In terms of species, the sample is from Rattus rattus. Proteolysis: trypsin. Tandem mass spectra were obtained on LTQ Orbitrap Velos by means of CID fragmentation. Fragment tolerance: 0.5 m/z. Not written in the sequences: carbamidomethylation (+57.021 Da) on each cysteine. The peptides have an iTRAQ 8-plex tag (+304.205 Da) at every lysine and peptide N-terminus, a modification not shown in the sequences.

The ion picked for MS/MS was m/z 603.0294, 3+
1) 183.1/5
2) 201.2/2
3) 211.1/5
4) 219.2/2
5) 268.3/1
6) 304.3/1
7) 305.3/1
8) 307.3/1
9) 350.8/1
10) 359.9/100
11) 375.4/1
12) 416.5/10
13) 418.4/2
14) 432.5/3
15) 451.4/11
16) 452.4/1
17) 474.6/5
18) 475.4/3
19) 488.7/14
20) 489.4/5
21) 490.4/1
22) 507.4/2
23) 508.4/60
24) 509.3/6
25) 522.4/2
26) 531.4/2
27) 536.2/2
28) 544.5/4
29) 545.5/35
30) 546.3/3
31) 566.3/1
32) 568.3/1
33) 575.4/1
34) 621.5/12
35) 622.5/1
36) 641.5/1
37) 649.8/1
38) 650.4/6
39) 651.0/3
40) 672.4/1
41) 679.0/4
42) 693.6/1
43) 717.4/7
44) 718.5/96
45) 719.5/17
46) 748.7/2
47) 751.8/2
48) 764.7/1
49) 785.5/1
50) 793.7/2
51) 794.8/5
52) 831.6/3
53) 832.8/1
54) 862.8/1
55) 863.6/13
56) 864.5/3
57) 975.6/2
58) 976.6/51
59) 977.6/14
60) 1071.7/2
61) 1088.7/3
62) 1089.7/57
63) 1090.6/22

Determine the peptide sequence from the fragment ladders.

The precursor ion (m/z 603.0294, charge 3+) has a neutral mass of 1806.066 Da.

The y ladder begins at 19.018 (water plus a proton) and is read from the C-terminus:
y1 451.4: +432.4 = K(+304.21)
y2 508.4: +57.0 = G
y3 621.5: +113.1 = L/I
y4 718.5: +97.0 = P
y5 831.6: +113.1 = L/I
Beyond the last y ion, up to the whole peptide (MH+): 975.5 = a gap, not read here

b series, N-terminal residue first, counted from a proton (1.007):
b1 418.4: +417.4 = L/I with the terminal +304.21
b? 863.6: +445.2 = a gap, not read here
b? 976.6: +113.0 = L/I
b? 1089.7: +113.1 = L/I

These singly charged ions give only part of the sequence: L{445.2}LLPLGK. Each L may be isoleucine.

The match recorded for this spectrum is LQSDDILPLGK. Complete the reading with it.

The gap of 445.2 is QSDD, calculated 445.144.
Peptide mass: 1806.071 Da (calculated).

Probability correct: 0.99
Fragment assignments: y4++ (359.9), y4+ (718.5), y2+ (508.4), b7+ (1089.7), b6+ (976.6), b7++ (545.5), b7+ isotope (1090.6), y4+ isotope (719.5), b6++ (488.7), b6+ isotope (977.6), b5+ (863.6), y3+ (621.5), y1+ (451.4), y5++ (416.5), y2+ isotope (509.3), b9++ (650.4), b10++ (679.0), b5++ (432.5), b5+ isotope (864.5), y5+ (831.6), b1+ (418.4), y5+ isotope (832.8), y3+ isotope (622.5), y1+ isotope (452.4)